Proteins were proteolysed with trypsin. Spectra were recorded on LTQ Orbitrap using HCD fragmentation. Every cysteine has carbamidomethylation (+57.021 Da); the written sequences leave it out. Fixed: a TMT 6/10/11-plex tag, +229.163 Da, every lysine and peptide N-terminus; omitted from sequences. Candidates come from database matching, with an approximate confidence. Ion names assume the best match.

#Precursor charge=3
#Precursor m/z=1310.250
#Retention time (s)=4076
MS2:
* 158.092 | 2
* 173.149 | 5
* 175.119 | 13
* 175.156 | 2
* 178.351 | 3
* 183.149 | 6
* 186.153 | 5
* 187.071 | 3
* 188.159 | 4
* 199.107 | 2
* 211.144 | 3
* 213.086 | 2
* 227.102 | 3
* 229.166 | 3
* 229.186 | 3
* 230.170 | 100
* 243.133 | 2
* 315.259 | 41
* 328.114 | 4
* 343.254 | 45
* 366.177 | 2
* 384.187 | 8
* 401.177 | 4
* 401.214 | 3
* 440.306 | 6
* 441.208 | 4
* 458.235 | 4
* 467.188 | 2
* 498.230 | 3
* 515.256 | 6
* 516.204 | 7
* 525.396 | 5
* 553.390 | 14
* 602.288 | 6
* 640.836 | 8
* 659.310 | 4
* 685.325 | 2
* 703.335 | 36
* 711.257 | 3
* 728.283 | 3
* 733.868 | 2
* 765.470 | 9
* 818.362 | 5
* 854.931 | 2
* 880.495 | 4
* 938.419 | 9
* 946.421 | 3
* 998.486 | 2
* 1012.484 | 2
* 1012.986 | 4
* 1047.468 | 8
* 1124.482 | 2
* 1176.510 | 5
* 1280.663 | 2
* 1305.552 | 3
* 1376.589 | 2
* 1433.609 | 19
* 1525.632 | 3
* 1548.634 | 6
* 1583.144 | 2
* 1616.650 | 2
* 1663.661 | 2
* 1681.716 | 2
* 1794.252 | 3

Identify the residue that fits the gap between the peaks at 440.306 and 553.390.
It works out to 113.084, which fits leucine or isoleucine (L/I) (residue mass 113.084).

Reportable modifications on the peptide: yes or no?
No modifications to list.

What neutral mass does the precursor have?
With 1.00728 as the proton mass, (m/z − 1.00728) × 3 = 3927.728 Da.

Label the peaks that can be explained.
ion	m/z
whole tag	230.170
b1	343.254
a1	315.259
y7	703.335
y14	1433.609
b3	553.390
y1	175.119
b5	765.470
y10	1047.468
y3-17	384.187
b9(2+)	640.836
internal DDRE	516.204
b2	440.306
y15	1548.634
y5	515.256
y6	602.288
internal PL-28	183.149
y11	1176.510
y8	818.362
a3	525.396
y4-17	441.208
internal PDD	328.114
internal DRE	401.177
b6	880.495
b16(2+) iso1	1012.986
y4	458.235
internal PL	211.144
y3	401.214
y12	1305.552
y9	946.421
internal PE	227.102
y5-17	498.230
internal PDDRED	728.283
internal GE	187.071
b11(2+)	733.868
internal PD	213.086
b16(2+)	1012.484
internal EL	243.133
y13	1376.589
b9	1280.663
y7-18	685.325
b13(2+)	854.931
y16	1663.661
internal PE-28	199.107
y1-17	158.092

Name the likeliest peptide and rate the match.
LPLPDDREDGELEEGELEDDGAEETQDTSGGPER [near certain]

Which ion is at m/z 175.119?
m/z 175.119 is assigned as y1, that is, the last residue (R), charge 1+.

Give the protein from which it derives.
Zinc finger CCCH domain-containing protein 4 (ZC3H4, Q9UPT8, Homo sapiens), residues 48 to 81.

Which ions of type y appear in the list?
y1, y3, y4, y5, y6, y7, y8, y9, y10, y11, y12, y13, y14, y15 and y16.

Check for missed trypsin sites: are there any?
n = 1; after R7.